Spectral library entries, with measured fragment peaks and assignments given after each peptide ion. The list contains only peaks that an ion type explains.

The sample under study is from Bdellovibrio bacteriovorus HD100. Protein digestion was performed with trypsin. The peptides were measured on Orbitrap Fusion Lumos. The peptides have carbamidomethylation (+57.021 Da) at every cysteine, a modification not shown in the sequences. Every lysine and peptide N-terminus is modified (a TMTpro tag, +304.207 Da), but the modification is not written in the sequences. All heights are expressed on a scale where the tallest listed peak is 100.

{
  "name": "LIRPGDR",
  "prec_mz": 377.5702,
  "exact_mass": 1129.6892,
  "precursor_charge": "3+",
  "ms2": [[175.119, 67, "y1+"], [222.613, 5, "y4++"], [305.214, 35, "tag ion"], [344.245, 17, "b3++"], [347.168, 10, "y3+"], [390.304, 11, "a1+"], [418.298, 59, "b1+"], [444.220, 100, "y4+"], [531.381, 10, "b2+"], [583.295, 15, "y5-NH3+"], [670.459, 4, "b3-NH3+"], [696.377, 46, "y6-NH3+"]]
}
Certainty: 95%

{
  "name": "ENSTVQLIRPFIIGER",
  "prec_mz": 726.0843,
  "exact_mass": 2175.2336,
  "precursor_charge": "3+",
  "ms2": [[175.118, 87, "y1+"], [305.214, 23, "tag ion"], [344.155, 11, "y3-NH3+"], [358.211, 12, "int PFI"], [434.255, 26, "b1+"], [474.265, 13, "y4+"], [587.348, 11, "y5+"], [635.329, 13, "b3+"], [673.389, 14, "b9++"], [673.892, 18, "b9++ 13C"], [718.369, 19, "b4-H2O+"], [720.413, 20, "precursor-NH3+++"], [736.377, 45, "b4+"], [771.457, 20, "y13++"], [831.470, 100, "y7+"], [835.449, 20, "b5+"], [851.990, 23, "b12++"], [852.495, 32, "b12++ 13C"], [872.000, 34, "y15++"], [872.496, 70, "y15++ 13C"], [963.506, 29, "b6+"], [970.544, 32, "y8-NH3+"], [1189.672, 10, "b8+"], [1196.710, 15, "y10-NH3+"], [1324.776, 22, "y11-NH3+"], [1325.775, 29, "y11-NH3+ 13C"]]
}
Certainty: 99%